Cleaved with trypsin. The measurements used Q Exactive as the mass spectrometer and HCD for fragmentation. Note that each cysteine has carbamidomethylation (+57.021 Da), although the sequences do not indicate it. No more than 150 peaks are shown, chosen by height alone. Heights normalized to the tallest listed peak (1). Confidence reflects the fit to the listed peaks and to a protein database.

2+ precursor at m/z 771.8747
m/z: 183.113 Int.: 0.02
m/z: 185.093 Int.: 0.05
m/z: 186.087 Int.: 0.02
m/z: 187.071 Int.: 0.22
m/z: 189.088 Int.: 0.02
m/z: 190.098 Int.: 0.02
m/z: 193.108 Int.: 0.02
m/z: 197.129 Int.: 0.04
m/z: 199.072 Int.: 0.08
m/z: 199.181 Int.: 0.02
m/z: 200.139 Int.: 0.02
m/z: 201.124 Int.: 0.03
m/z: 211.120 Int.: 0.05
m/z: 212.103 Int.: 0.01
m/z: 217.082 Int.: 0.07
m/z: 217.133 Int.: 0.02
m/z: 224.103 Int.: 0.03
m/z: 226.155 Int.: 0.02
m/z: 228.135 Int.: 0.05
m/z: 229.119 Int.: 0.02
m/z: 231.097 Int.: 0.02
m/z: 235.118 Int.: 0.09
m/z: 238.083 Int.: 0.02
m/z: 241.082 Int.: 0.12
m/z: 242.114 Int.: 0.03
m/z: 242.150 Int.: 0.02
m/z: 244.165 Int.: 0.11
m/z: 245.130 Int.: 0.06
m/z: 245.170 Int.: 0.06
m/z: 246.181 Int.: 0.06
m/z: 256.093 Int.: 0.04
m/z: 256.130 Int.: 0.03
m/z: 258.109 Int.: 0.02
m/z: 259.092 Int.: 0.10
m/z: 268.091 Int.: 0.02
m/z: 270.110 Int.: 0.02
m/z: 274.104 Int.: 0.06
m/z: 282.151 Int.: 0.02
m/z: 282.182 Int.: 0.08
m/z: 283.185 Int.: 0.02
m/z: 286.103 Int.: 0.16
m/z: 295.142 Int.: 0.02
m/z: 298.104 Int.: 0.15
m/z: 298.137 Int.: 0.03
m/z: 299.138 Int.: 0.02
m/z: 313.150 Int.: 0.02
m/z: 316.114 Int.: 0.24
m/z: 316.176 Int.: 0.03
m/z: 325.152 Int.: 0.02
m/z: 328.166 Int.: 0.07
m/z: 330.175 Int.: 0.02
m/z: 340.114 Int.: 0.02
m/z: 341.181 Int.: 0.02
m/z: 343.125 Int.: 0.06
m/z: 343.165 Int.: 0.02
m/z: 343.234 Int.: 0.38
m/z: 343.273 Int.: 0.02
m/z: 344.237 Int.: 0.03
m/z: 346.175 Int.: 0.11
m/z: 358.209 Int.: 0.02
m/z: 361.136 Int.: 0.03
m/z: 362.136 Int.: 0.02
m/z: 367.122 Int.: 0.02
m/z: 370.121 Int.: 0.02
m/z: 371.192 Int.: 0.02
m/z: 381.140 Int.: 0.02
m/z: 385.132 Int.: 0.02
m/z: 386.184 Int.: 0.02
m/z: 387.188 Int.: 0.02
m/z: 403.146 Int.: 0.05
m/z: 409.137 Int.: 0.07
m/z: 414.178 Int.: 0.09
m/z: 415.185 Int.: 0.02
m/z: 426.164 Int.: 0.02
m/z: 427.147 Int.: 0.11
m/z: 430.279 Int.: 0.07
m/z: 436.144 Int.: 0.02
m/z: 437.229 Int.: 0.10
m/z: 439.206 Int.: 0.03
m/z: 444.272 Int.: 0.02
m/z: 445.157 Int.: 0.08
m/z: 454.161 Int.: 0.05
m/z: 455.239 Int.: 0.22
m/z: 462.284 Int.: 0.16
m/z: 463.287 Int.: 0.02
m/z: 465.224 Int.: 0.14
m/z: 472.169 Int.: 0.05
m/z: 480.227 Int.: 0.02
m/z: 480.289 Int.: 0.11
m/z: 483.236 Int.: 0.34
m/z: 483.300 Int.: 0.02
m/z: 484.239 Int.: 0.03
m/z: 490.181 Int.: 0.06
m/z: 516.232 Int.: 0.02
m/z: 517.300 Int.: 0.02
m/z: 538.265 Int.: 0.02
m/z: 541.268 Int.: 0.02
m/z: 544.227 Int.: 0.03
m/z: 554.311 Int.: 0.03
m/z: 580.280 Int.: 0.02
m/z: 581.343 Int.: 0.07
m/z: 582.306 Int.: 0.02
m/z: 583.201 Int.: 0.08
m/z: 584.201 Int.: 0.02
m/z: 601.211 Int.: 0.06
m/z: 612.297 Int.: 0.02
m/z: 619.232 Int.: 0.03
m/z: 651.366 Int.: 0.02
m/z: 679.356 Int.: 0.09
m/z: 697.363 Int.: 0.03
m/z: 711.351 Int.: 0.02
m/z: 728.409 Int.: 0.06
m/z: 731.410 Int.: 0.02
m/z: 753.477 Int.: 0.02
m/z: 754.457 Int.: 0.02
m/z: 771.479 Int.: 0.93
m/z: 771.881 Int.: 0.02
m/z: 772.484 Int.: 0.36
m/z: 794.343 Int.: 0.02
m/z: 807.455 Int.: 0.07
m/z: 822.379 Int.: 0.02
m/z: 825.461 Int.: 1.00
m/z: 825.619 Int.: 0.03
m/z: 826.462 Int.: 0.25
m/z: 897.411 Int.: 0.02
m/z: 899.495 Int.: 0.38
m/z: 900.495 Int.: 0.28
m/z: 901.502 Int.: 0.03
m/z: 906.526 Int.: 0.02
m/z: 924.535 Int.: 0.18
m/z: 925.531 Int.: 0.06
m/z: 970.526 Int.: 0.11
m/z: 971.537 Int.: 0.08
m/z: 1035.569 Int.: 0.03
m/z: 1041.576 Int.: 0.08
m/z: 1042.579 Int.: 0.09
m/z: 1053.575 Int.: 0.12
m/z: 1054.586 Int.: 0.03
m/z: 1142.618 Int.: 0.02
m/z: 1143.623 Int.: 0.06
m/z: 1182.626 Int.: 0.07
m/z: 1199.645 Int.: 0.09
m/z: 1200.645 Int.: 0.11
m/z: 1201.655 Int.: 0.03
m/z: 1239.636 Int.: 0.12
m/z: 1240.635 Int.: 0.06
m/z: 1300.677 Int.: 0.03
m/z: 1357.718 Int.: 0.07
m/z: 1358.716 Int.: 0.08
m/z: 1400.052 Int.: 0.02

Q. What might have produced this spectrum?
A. SSEGEEVPFTHPVK
Reliability: 0.98

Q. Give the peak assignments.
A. y2 (246.181), y3 (343.234), y4 (480.289), y5 (581.343), y6 (728.409), y7 (825.461), y8 (924.535), y9 (1053.575), y10 (1182.626), y11 (1239.636), b4 (361.136), b5 (490.181), y4-H2O (462.284), y7-H2O (807.455), y8-H2O (906.526), y9-H2O (1035.569), b3-H2O (286.103), b4-H2O (343.125), b5-H2O (472.169), b6-H2O (601.211), prec^2 (771.881), internal SEG-H2O (256.093), internal SEG (274.104), internal EGE-H2O (298.104), internal EGE (316.114), internal PFT-H2O (328.166), internal PFT (346.175), internal FTH (386.184), internal SEGE (403.146), internal GEEV (415.185), internal EGEE (445.157), internal PFTH (483.236), internal PFTHPV (679.356), y3 isotope (344.237), y4-H2O isotope (463.287), internal PFTH isotope (484.239), y7 isotope (826.462), y8 isotope (925.531), y9 isotope (1054.586), y11 isotope (1240.635)

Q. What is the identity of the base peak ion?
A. That's y7 at m/z 825.461, in other words the last 7 residues (PFTHPVK), charge 1+.